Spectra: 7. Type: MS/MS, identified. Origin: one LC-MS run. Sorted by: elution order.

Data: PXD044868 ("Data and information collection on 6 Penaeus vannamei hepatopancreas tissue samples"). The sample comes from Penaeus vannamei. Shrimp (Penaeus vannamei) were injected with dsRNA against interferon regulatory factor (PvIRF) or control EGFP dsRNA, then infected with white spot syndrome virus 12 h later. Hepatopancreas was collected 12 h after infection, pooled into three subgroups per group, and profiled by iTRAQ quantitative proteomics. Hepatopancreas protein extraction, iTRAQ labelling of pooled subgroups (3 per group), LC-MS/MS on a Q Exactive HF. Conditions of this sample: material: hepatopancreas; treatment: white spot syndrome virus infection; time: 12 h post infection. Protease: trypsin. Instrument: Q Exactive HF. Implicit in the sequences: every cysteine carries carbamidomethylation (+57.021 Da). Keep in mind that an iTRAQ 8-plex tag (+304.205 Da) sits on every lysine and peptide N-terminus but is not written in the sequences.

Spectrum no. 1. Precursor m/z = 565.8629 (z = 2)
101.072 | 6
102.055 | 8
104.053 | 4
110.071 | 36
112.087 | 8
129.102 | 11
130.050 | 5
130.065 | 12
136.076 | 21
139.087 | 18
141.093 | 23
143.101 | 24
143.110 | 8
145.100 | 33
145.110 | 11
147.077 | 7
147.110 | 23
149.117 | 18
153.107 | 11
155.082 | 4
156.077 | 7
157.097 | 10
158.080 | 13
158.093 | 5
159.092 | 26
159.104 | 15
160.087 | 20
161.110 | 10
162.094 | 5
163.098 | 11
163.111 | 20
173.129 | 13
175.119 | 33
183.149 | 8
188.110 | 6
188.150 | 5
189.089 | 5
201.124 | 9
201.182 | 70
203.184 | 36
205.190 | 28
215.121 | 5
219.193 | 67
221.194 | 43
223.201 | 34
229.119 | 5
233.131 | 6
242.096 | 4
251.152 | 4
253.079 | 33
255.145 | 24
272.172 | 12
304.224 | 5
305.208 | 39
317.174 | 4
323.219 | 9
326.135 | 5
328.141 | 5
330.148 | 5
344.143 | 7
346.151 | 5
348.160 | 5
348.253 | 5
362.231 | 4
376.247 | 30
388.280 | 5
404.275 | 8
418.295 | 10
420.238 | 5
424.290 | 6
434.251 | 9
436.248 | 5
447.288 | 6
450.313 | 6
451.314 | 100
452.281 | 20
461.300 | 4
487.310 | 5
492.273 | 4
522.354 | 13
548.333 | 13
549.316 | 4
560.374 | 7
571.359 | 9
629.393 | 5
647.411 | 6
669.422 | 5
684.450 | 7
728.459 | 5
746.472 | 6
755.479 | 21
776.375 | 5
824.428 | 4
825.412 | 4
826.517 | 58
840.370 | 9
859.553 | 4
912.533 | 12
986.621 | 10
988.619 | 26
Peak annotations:
mz,ion
175.119,y1 +R
272.172,y2 +P
571.359,y5 +SVL
684.450,y6 +L
755.479,y7 +A
376.247,b1 +A
447.288,b2 +A
560.374,b3 +L
647.411,b4 +S
746.472,b5 +V
859.553,b6 +L
158.093,y1-NH3
255.145,y2-NH3
629.393,b4-H2O
728.459,b5-H2O
348.253,a1
112.087,immonium R-NH3
Sequence: AALSVLPR
How sure: 90%
Elemental formula: C44[13C]7H91N14[15N]O13
Precursor mass error: -1.2 ppm
From protein: EF-hand domain-containing protein (C7M84_004074, A0A3R7PUC0)
Organism: Penaeus vannamei
Neutral mass: 1129.711 Da
Order not shown by the fragments: none

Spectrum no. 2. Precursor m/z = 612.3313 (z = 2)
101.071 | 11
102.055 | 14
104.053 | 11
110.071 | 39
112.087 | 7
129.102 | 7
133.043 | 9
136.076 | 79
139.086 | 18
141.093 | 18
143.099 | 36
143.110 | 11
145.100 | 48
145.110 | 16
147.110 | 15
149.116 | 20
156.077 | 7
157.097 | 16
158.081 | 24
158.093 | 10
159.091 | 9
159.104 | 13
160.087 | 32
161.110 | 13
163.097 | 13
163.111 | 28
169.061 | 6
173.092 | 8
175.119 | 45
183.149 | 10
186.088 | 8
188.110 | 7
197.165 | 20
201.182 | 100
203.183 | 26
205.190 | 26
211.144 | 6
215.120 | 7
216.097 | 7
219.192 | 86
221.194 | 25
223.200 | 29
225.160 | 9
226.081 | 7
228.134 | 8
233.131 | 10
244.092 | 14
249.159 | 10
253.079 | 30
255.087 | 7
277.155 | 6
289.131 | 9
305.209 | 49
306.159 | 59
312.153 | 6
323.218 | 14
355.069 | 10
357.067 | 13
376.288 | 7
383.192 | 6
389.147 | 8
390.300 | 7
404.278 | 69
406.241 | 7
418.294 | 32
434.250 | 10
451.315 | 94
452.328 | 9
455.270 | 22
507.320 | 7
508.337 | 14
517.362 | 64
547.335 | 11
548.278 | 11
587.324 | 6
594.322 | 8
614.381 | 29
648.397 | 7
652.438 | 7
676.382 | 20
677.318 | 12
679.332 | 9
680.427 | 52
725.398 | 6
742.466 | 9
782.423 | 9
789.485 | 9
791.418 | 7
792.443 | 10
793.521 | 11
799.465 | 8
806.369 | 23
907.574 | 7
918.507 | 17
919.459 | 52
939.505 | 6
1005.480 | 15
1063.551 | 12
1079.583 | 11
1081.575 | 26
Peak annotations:
mz,ion
175.119,y1 +R
306.159,y2 +M
548.278,y4 +IE
677.318,y5 +E
806.369,y6 +E
418.294,b1 +I
547.335,b2 +E
676.382,b3 +E
918.507,b5 +IE
158.093,y1-NH3
289.131,y2-NH3
390.300,a1
648.397,a3
102.055,immonium E
104.053,immonium M
112.087,immonium R-NH3
Sequence: IEEIEMR
How sure: 90%
Elemental formula: C45[13C]7H90N13[15N]O17S
Precursor mass error: -4.4 ppm
Neutral mass: 1222.648 Da
Order not shown by the fragments: I4-E5

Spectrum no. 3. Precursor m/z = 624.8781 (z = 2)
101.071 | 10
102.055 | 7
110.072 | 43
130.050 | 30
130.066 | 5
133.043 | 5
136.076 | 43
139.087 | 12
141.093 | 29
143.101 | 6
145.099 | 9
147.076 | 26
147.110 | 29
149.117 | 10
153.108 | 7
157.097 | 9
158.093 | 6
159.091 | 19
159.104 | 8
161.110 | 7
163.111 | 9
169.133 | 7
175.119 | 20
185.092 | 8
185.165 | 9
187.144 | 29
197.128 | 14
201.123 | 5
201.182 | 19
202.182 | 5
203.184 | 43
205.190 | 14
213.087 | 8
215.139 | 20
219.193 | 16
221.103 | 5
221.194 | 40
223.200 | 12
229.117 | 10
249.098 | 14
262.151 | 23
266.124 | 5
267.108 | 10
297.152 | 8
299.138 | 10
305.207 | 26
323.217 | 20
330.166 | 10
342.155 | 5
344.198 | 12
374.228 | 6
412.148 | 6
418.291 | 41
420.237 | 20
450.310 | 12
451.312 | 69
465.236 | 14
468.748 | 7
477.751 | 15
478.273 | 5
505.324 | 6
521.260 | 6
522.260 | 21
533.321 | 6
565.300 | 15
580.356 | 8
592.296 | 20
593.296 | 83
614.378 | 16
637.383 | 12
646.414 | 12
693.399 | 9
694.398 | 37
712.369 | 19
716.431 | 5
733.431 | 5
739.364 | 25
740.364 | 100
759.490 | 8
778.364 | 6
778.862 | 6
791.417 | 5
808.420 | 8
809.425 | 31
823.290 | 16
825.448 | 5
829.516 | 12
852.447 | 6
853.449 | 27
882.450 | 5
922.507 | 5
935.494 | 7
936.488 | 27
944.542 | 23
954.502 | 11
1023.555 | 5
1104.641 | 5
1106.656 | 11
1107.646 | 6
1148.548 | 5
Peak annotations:
mz,ion
175.119,y1 +R
262.151,y2 +S
716.431,y6
829.516,y7 +L
420.237,b1 +D
533.321,b2 +L
646.414,b3 +L
759.490,b4 +I
158.093,y1-NH3
505.324,a2
102.055,immonium E
Sequence: DLLIVESR
How sure: 90%
Elemental formula: C48[13C]7H97N14[15N]O17
Precursor mass error: +2.0 ppm
Neutral mass: 1247.742 Da
Order not shown by the fragments: V5-E6

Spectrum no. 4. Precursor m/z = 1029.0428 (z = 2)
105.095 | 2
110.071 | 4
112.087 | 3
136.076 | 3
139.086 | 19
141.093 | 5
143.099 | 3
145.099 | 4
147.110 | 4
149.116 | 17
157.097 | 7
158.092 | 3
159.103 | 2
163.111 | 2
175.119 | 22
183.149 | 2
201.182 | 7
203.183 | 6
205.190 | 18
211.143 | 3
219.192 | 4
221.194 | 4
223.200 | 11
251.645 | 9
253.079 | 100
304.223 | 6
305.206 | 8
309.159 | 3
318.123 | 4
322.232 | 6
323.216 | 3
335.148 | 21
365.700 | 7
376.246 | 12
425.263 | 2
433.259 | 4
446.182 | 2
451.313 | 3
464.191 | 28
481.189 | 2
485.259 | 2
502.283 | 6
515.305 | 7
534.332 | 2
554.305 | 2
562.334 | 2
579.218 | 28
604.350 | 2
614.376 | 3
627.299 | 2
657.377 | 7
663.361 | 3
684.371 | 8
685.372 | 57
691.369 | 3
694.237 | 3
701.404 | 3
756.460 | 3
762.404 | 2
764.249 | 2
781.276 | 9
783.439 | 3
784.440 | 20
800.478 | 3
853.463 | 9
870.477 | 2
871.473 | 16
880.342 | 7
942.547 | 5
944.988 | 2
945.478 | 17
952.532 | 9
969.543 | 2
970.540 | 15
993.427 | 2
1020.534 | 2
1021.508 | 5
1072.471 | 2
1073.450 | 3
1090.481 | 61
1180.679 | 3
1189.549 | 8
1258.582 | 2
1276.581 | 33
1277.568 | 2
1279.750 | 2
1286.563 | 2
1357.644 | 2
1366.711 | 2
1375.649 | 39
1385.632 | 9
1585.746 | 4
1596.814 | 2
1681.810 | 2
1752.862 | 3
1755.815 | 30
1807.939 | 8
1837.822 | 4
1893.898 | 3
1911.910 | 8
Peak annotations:
mz,ion
175.119,y1 +R
425.263,y3 +LH
554.305,y4 +E
1366.711,y12
1681.810,y14 +WE
376.246,b1 +A
562.334,b2 +W
691.369,b3 +E
762.404,b4 +A
158.092,y1-NH3
534.332,a2
1020.534,precursor-NH3++
110.071,immonium H
112.087,immonium R-NH3
Sequence: AWEAANNITVEELHR
How sure: 90%
Elemental formula: C83[13C]7H141N26[15N]O28
Precursor mass error: +3.2 ppm
From protein: Septin (C7M84_019190, A0A3R7PEA4)
Organism: Penaeus vannamei
Neutral mass: 2056.071 Da
Order not shown by the fragments: A5-E11, L13-H14

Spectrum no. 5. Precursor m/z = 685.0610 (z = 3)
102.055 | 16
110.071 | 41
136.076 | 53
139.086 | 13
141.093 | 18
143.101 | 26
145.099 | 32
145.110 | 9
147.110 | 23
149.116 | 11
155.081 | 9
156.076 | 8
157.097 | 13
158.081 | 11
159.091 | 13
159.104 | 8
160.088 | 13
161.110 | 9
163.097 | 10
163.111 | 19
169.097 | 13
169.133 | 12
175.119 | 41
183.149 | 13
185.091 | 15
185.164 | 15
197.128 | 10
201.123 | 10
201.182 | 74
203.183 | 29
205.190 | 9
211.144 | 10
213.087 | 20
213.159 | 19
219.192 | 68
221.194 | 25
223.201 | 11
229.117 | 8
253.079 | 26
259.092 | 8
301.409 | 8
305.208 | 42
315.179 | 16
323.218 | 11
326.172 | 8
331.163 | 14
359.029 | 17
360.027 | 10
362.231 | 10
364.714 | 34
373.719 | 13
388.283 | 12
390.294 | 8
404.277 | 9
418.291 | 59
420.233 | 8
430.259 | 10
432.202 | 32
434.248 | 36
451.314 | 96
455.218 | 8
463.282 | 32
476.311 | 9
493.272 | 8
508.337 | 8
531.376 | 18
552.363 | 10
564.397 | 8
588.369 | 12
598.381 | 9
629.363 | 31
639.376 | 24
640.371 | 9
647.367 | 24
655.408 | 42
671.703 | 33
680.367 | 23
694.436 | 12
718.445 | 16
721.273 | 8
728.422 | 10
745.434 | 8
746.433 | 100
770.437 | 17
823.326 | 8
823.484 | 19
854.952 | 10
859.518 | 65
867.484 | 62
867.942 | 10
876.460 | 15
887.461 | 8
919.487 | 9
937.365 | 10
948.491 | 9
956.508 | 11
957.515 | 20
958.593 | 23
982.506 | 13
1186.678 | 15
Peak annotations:
mz,ion
451.314,y1 +K
598.381,y2 +F
655.408,y3 +G
770.437,y4 +D
867.484,y5 +P
434.248,y5++
982.506,y6 +D
362.231,b1 +G
463.282,b2 +T
647.367,b4 +PS
746.433,b5 +V
859.518,b6 +I
958.593,b7 +V
1186.678,b9 +LD
629.363,b4-H2O
728.422,b5-H2O
326.172,internal LDP
Sequence: GTPSVIVLDPDGFK
How sure: 99%
Elemental formula: C80[13C]14H153N21[15N]2O27
Precursor mass error: -5.1 ppm
From protein: Putative filamin-A isoform X3 (C7M84_021887, A0A423U897)
Organism: Penaeus vannamei
Neutral mass: 2052.161 Da
Order not shown by the fragments: P3-S4

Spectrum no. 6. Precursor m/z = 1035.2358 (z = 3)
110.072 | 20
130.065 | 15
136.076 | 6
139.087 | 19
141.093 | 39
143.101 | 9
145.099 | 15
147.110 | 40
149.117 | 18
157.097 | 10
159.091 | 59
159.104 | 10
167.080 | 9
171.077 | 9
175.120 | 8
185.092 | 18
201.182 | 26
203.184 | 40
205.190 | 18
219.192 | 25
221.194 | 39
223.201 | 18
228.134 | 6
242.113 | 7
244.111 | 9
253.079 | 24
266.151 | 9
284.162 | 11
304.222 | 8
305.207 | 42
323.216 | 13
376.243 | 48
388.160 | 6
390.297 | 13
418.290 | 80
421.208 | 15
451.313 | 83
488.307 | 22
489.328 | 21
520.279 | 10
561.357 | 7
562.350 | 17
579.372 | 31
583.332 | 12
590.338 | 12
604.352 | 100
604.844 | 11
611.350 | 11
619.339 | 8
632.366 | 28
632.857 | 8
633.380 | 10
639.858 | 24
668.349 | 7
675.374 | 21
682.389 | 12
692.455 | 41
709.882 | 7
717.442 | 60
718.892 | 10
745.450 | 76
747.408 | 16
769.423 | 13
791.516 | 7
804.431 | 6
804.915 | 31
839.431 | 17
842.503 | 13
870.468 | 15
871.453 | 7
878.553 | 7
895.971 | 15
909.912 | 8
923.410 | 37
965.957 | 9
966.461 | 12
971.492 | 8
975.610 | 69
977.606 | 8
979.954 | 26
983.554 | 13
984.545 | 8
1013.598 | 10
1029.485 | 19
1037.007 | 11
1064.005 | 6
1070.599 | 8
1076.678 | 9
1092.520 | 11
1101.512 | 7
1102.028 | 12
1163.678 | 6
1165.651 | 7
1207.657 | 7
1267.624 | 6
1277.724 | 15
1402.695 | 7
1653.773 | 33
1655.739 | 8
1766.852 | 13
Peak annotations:
mz,ion
451.313,y1 +K
611.350,y2 +C
682.389,y3 +A
769.423,y4 +S
870.468,y5 +T
983.554,y6 +L
376.243,b1 +A
632.366,b4 +AAN
745.450,b5 +L
842.503,b6 +P
1165.651,b9 +PPE
Sequence: AAANLPPPEVVQITDNSVLTSACK
How sure: 90%
Elemental formula: C121[13C]14H227N35[15N]2O43S
Precursor mass error: +0.4 ppm
Neutral mass: 3102.686 Da
Order not shown by the fragments: A2-N4, P7-E9, V10-V18

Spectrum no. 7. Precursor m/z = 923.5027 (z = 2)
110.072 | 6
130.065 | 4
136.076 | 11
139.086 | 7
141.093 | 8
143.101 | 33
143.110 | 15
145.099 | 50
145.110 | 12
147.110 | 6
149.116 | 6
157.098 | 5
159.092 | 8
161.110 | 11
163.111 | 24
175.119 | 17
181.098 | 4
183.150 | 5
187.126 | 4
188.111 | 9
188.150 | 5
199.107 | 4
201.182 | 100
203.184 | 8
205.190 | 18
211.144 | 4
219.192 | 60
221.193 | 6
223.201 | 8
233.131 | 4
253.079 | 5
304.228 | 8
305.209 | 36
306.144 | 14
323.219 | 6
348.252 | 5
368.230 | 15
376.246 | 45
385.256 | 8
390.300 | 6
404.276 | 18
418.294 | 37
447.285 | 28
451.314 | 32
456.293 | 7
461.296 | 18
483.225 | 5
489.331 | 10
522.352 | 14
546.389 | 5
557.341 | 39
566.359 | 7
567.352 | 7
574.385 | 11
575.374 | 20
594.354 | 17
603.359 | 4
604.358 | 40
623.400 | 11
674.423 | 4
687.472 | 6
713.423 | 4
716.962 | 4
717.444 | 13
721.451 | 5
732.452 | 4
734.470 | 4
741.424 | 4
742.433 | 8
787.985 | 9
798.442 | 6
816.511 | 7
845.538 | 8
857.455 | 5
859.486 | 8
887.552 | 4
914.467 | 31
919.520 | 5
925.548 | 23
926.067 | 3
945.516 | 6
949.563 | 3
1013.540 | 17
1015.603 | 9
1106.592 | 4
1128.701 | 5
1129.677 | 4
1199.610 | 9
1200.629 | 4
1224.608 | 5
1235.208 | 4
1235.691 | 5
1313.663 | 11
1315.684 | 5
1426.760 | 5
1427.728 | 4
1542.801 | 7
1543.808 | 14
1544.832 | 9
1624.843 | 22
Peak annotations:
mz,ion
451.314,y1 +K
522.352,y2 +A
623.400,y3 +T
376.246,b1 +A
447.285,b2 +A
594.354,b3 +F
741.424,b4 +F
798.442,b5 +G
945.516,b6 +F
348.252,a1
566.359,a3
713.423,a4
136.076,immonium Y
305.209,whole tag
Sequence: AAFFGFYDTAK
How sure: 90%
Elemental formula: C75[13C]14H128N18[15N]2O22
Precursor mass error: -0.8 ppm
Neutral mass: 1844.991 Da
Order not shown by the fragments: Y7-D8